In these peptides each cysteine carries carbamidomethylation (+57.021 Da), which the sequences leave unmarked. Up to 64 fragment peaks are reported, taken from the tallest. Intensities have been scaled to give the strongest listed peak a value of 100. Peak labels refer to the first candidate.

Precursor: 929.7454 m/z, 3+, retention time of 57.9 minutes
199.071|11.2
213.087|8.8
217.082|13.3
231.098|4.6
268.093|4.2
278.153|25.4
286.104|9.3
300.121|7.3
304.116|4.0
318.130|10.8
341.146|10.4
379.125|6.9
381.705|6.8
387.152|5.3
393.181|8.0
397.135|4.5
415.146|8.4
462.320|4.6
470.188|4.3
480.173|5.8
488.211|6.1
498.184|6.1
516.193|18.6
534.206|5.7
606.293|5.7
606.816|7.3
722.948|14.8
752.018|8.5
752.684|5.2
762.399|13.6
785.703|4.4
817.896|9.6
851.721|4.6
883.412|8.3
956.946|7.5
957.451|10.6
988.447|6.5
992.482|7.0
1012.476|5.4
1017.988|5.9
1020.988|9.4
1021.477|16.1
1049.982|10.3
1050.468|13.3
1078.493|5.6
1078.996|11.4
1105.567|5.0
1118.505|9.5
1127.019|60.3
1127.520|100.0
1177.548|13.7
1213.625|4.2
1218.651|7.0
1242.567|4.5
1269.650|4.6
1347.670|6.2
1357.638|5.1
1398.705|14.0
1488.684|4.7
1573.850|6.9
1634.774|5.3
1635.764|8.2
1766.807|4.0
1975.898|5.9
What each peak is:
ion	m/z
y2 +MK	278.153
y3 +D	393.181
y5 +NV	606.293
y11	1347.670
y14 +TAD	1634.774
y14^2	817.896
y15^2 +M	883.412
y16^2 +F	956.946
y17^2 +Q	1020.988
y18^2 +D	1078.493
y19^2 +P	1127.019
y20^2 +T	1177.548
b2 +ES	217.082
b3 +S	304.116
b5 +ET	534.206
y19-NH3^2	1118.505
b2-H2O	199.071
b3-H2O	286.104
b4-H2O	415.146
b5-H2O	516.193
internal SET-H2O	300.121
internal SET	318.130
internal PDQ	341.146
internal PDQF	488.211
y16^2+i	957.451
y18^2+i	1078.996
y19^2+i	1127.520
y14+i	1635.764
Putative peptide: ESSETPDQFMTADETRNLQNVDMK selected as M+1
ID confidence: 90%
Also possible: none
Mods: none; Molecular formula: C113H180N32O46S2; Matched intensity: 62%; Backbone bonds with an ion: 13 of 23; Protein match: CD44 antigen (CD44, P16070); Species: Homo sapiens

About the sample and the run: The sample was prepared from Homo sapiens. Sample details: strain: U2OS; treatment: hydroxyurea; time: 2 h; extract: His10-SUMO-2 conjugate purification (denaturing). Enzyme used for proteolysis: trypsin. Fragmentation mode: HCD.